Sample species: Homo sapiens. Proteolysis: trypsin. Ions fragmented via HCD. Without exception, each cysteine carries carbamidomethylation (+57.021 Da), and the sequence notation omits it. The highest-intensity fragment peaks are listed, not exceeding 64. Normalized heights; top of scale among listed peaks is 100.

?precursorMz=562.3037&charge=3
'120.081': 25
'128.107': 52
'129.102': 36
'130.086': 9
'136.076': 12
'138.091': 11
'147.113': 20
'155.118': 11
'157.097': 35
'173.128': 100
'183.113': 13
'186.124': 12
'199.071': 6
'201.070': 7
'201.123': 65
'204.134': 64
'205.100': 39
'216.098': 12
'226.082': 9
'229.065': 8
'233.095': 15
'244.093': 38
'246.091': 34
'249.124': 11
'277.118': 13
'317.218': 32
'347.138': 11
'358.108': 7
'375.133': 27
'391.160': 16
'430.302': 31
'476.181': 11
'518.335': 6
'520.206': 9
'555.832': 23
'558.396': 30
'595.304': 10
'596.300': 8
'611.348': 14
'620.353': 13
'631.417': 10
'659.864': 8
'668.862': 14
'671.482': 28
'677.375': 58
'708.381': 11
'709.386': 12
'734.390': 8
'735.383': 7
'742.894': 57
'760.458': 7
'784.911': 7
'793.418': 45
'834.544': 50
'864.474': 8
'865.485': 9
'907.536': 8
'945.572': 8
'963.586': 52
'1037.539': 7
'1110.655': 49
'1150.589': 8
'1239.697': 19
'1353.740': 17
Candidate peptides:
1) VTMNEFEYLKLLGK	99%
Mods: none
Molecular formula: C78H125N17O22S
Precursor mass error: -0.8 ppm
Intensity explained: 82%
Bonds covered: 13 of 13
Stretches of unproven order: none
Identified fragments:
| m/z | ion |
|---|---|
| 120.08 | immonium F |
| 129.10 | y1-H2O |
| 130.09 | y1-NH3 |
| 136.08 | immonium Y |
| 147.11 | y1 |
| 173.13 | a2 |
| 183.11 | b2-H2O |
| 186.12 | y2-H2O |
| 201.12 | b2 |
| 204.13 | y2 |
| 205.10 | internal TM-CO |
| 216.10 | internal NE-CO |
| 226.08 | internal NE-H2O |
| 233.10 | internal TM |
| 244.09 | internal NE |
| 246.09 | internal MN |
| 249.12 | internal EF-CO |
| 277.12 | internal EF |
| 317.22 | y3 |
| 347.14 | internal TMN |
| 375.13 | internal MNE |
| 391.16 | internal NEF |
| 430.30 | y4 |
| 476.18 | internal TMNE |
| 518.34 | internal YLKL |
| 520.21 | internal NEFE |
| 555.83 | y9²⁺ |
| 558.40 | y5 |
| 611.35 | y10-H2O²⁺ |
| 620.35 | y10²⁺ |
| 668.86 | y11-NH3²⁺ |
| 671.48 | y6 |
| 677.38 | y11²⁺ |
| 742.89 | y12²⁺ |
| 784.91 | y13-NH3²⁺ |
| 793.42 | y13²⁺ |
| 834.54 | y7 |
| 945.57 | y8-H2O |
| 963.59 | y8 |
| 1110.66 | y9 |
| 1239.70 | y10 |
| 1353.74 | y11 |